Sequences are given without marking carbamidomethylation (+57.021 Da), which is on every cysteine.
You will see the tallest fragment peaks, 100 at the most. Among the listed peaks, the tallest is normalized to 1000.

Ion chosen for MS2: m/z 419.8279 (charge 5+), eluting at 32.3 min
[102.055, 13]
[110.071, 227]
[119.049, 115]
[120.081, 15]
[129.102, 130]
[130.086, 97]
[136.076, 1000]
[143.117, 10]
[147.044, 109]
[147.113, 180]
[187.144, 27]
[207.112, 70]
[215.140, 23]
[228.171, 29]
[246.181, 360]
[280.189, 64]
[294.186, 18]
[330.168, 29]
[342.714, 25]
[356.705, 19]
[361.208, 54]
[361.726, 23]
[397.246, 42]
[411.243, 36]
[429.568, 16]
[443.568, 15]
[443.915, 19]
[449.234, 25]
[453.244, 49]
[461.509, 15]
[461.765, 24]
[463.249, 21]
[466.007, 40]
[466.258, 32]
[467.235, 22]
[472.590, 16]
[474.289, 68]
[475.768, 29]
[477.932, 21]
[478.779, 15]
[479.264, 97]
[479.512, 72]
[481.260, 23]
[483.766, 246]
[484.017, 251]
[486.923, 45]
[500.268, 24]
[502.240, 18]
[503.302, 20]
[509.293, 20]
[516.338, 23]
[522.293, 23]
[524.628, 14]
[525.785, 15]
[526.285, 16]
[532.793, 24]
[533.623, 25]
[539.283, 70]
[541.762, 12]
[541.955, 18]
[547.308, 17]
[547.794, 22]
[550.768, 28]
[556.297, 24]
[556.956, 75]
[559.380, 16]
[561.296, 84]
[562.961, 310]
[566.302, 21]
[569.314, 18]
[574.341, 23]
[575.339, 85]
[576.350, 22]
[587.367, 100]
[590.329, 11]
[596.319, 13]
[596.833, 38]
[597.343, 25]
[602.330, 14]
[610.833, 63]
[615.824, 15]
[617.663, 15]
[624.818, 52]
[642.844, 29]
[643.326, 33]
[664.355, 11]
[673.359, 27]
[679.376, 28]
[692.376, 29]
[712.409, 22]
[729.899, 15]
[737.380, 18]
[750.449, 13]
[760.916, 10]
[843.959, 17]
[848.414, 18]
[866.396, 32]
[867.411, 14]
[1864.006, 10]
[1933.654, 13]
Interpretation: YAVRFIPHENGVHTIDVK (confidence 99%)
Mods: none
Precursor error: +1.0 ppm
Bonds covered: 10 of 17
Protein: Filamin-B (FLNB, O75369)
Taxon: Homo sapiens
Measured neutral mass: 2094.103 Da
Order not fixed by the main ion series: Y1-F5, E9-V12
Peak annotations: immonium E (102.06), immonium H (110.07), immonium F (120.08), y1-H2O (129.10), y1-NH3 (130.09), immonium Y (136.08), y1 (147.11), TI-CO internal (187.14), a2 (207.11), TI internal (215.14), y2-H2O (228.17), y2 (246.18), TID internal (330.17), y6++ (356.71), y3 (361.21), y12+++ (449.23), y4 (474.29), b8-H2O++ (483.77), y13+++ (486.92), y10++ (556.30), y5 (575.34), y11-H2O++ (615.82), y11++ (624.82), y12++ (673.36), y6 (712.41), y13++ (729.90)

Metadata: The sample originates from Homo sapiens. Protease for the digest: trypsin. Fragmentation by HCD.